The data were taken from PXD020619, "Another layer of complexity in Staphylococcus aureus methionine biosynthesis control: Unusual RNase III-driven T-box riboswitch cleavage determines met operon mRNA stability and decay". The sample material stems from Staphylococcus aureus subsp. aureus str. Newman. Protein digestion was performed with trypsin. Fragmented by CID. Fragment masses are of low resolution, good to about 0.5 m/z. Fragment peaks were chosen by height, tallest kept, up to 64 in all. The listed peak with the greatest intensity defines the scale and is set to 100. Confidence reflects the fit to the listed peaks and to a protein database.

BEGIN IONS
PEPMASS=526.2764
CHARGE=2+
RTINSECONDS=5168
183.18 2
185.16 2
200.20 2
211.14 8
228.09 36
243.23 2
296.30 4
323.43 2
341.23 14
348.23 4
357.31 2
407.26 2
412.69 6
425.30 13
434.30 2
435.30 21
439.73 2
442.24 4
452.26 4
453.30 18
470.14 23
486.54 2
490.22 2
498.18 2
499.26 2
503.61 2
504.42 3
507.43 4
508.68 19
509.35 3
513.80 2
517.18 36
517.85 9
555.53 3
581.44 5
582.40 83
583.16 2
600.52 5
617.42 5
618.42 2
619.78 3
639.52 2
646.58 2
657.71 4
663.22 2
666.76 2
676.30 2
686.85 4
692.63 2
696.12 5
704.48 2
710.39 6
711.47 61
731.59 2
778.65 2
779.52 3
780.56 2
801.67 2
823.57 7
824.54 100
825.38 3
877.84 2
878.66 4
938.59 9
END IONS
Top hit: LNLEFSYR(+10) [very high]
Mods: a heavy SILAC label on R8 | Calculated monoisotopic mass: 1050.5374 Da | Precursor mass error: +0.8 ppm | Backbone bonds with an ion: 6 of 7 | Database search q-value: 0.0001 | Observed mass: 1050.538 Da | Residues whose order the peaks leave open: Y7-R8
Peak labels:
y6: 824.54
y4: 582.40
y5: 711.47
p-H2O++: 517.18
b2: 228.09
b4 or y7++: 470.14
y3: 435.30
b4-NH3: 453.30
b3: 341.23
y7: 938.59
b2-NH3: 211.14
b5: 617.42
b5-NH3: 600.52
b4-H2O: 452.26
y2: 348.23
y6 13C: 825.38
b5 13C: 618.42